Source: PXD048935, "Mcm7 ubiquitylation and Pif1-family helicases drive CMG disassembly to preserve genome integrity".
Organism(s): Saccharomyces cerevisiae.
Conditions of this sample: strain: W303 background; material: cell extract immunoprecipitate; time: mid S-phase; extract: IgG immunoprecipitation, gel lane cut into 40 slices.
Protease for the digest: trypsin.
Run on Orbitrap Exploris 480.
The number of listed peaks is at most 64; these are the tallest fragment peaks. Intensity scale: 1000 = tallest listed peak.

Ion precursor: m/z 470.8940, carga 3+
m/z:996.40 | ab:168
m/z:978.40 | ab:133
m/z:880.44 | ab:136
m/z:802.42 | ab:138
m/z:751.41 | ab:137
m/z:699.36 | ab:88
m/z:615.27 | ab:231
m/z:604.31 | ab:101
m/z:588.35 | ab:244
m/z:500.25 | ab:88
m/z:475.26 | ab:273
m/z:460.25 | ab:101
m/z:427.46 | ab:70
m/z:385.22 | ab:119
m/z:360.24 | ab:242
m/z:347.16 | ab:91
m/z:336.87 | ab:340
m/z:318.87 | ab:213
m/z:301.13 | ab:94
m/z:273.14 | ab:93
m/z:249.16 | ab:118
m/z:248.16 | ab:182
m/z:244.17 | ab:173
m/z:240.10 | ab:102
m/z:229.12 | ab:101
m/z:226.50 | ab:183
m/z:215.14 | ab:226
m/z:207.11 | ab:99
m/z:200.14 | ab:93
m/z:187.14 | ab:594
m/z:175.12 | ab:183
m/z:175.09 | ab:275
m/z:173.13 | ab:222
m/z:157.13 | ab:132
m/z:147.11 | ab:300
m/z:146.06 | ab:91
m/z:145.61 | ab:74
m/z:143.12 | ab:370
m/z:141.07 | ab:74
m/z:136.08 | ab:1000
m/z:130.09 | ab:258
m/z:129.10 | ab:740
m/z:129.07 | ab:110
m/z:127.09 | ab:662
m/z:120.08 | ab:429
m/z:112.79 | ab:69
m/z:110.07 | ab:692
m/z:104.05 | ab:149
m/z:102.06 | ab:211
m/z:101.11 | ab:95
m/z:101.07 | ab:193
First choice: LC(+57.02)EQEYLDGRK
ID confidence: firm, 99%
Modified residues: carbamidomethylation on C2
Elemental formula: C59H95N17O21S
Calculated monoisotopic mass: 1409.6609 Da
Mass error: -0.5 ppm
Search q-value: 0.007
Organism: Saccharomyces cerevisiae
Precursor neutral mass: 1409.660 Da
Order not shown by the fragments: L1-Q4, G9-R10
Matched peaks: 147.11 (y1), 360.24 (y3), 475.26 (y4), 588.35 (y5), 751.41 (y6), 880.44 (y7), 129.10 (y1-H2O), 130.09 (y1-NH3), 101.07 (immonium Q), 101.11 (immonium K), 102.06 (immonium E), 136.08 (immonium Y)